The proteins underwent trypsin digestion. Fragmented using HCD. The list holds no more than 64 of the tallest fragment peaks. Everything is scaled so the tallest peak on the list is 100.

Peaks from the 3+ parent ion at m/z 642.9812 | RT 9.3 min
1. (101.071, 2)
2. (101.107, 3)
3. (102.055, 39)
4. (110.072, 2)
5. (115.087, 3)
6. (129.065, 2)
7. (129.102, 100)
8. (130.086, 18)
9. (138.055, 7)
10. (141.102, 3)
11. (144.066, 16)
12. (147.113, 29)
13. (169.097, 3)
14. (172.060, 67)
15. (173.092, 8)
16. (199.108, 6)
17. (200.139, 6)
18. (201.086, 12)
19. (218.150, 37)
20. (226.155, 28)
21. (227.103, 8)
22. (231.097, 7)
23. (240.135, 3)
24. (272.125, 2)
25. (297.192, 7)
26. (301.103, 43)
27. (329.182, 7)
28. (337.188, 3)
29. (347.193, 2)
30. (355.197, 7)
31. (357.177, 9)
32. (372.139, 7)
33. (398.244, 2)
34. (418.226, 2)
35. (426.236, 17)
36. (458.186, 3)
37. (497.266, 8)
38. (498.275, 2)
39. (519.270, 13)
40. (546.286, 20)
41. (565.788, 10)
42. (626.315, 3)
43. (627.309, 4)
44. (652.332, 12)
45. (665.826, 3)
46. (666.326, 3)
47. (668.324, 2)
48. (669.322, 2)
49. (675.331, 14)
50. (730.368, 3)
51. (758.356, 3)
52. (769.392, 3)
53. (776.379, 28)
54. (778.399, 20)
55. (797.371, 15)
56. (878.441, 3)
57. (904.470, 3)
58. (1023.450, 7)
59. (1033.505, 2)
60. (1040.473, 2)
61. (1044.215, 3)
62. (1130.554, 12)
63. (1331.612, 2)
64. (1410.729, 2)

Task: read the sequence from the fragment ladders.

Given a precursor m/z of 642.9812 and a charge of 3+, the neutral mass equals 1925.922 Da.

The y ladder begins at 19.018 (water plus a proton) and is read from the C-terminus:
y1 147.113: +128.095 = K
y2 218.150: +71.037 = A
y3 347.193: +129.043 = E
y4 418.226: +71.033 = A
y ion 546.286: +128.060 = possibly Q, or A + G (order not shown)
y ion 675.331: +129.045 = E
y ion 776.379: +101.048 = T
y ion 904.470: +128.091 = K
y ion 1033.505: +129.035 = E
y ion 1130.554: +97.049 = P
MH+ - last y ion: 796.38 = an unassigned stretch

The b series is read from the N-terminus and starts from a proton (1.007):
b ion 172.060: +171.053 = possibly G + N (order not shown)
b ion 301.103: +129.043 = E
b ion 372.139: +71.036 = A
b ion 668.324: +296.185 = an unassigned stretch
b ion 797.371: +129.047 = E
b ion 1023.450: +226.079 = possibly E + P (order not shown)

Reading, N- to C-terminus: (171.053 Da)EA(296.185 Da)EPEKTE(128.060 Da)AEAK (unresolved stretches are given as masses).

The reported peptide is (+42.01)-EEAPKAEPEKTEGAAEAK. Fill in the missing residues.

(+42.01)-E weighs 171.053, for the gap of 171.053.
PKA weighs 296.185, for the gap of 296.185.
GA weighs 128.059, for the gap of 128.060.
Calculated mass 1925.922 Da; observed 1925.922 Da.

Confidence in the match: high
Fragment ions:
101.071 GA-28 internal
101.107 immonium K
102.055 immonium E
129.065 GA internal
129.102 y1-18
130.086 y1-17
141.102 AP-28 internal
144.066 a1
147.113 y1
169.097 AP internal
172.060 b1
173.092 EA-28 internal
199.108 EP-28 internal
200.139 y2-18
201.086 EA internal
218.150 y2
226.155 PK internal
227.103 EP internal
231.097 TE internal
272.125 AAE internal
297.192 APK internal
301.103 b2
329.182 y3-18
337.188 PEK-18 internal
347.193 y3
355.197 PEK internal
372.139 b3
418.226 y4
426.236 EAPK internal
519.270 y15^3+
546.286 y6
565.788 y11^2+
652.332 PKAEPE internal
665.826 y13^2+
666.326 y13^2+ M+1
668.324 b6
675.331 y7
769.392 y15-18^2+
776.379 y8
778.399 y15^2+
797.371 b7
878.441 y17^2+
904.470 y9
1023.450 b9
1033.505 y10
1130.554 y11